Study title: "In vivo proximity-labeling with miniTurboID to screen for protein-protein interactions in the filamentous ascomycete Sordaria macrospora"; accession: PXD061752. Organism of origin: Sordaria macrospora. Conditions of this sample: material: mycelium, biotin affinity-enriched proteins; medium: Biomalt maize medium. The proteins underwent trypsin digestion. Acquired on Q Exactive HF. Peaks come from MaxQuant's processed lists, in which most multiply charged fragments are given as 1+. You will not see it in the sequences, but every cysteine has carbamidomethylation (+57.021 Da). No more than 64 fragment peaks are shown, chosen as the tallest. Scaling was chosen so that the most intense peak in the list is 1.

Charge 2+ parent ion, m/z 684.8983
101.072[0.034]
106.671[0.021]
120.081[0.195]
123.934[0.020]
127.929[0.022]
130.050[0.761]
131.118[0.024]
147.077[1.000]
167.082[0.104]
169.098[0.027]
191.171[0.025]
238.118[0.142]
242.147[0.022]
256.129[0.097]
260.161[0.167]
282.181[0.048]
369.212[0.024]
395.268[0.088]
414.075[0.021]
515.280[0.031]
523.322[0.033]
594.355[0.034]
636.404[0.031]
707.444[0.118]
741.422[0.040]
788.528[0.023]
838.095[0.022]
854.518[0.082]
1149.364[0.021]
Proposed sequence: IPALLQAFPSAIQ (prob. 0.99)
PTMs: none
Precursor mass error: +0.6 ppm
Intensity explained: 88%
Bond coverage: 7 of 12
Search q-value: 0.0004
Protein: Major facilitator superfamily (MFS) profile domain-containing protein (SMACR_08038, A0A8S8ZRH2)
Residues: 202-214
Species: Sordaria macrospora
Neutral mass: 1367.782 Da
Cleavage: one end was not made by the enzyme
Fragment ions: 101.072: imm(Q) | 120.081: imm(F) | 130.050: y1-NH3 | 147.077: y1 | 169.098: internal PA | 238.118: internal PSA-H2O | 256.129: internal PSA | 260.161: y2 | 282.181: b3 | 369.212: internal PSAI | 395.268: b4 | 515.280: y5 | 523.322: internal PALLQ | 636.404: b6 | 707.444: b7 | 854.518: b8